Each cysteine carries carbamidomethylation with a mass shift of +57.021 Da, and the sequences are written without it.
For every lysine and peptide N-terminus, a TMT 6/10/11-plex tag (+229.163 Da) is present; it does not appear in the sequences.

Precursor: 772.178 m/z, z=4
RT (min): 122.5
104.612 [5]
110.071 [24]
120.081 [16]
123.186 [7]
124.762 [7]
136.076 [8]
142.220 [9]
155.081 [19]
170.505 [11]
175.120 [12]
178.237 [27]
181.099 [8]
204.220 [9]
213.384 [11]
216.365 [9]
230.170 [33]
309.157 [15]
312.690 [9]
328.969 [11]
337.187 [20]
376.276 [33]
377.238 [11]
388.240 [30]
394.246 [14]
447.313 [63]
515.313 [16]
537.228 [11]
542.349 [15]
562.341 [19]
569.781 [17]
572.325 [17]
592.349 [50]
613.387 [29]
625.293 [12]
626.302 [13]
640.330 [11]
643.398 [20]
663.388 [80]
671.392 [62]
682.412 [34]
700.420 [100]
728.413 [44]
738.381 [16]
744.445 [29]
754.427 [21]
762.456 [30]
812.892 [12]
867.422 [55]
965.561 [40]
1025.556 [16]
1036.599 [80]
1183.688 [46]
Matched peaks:
155.081 → internal PG
230.170 → whole tag
309.157 → internal PGPG
337.187 → internal PPAA
376.276 → y1+
447.313 → y2+
515.313 → y8++
542.349 → b3+
562.341 → y3+
592.349 → y10++
613.387 → b4+
663.388 → y4+
682.412 → b5-H2O+
700.420 → b5+
744.445 → y5-H2O+
762.456 → y5+
965.561 → b8+
1025.556 → y19++
1036.599 → b9+
1183.688 → y10+
Top hit: LQAASPPAAPPSGSQALEPGPGLVTDAK, 90%
Mods: only the fixed ones | Molecular formula: C131[13C]8H227N33[15N]2O43 | Explained intensity: 58% | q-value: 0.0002 | Protein match: cAMP-dependent protein kinase type II-alpha regulatory subunit (PRKAR2A, A0ABI8AAM4) | Species: Felis catus | Residues the ladder does not order: L1-A3, P6-A8, P10-E18, P19-G20, P21-L23

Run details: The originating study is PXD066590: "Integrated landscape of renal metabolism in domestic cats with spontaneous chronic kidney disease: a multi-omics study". This one is from Felis catus. Recorded for this sample: material: kidney medulla. The protease here was trypsin. Recorded on Orbitrap Fusion Lumos.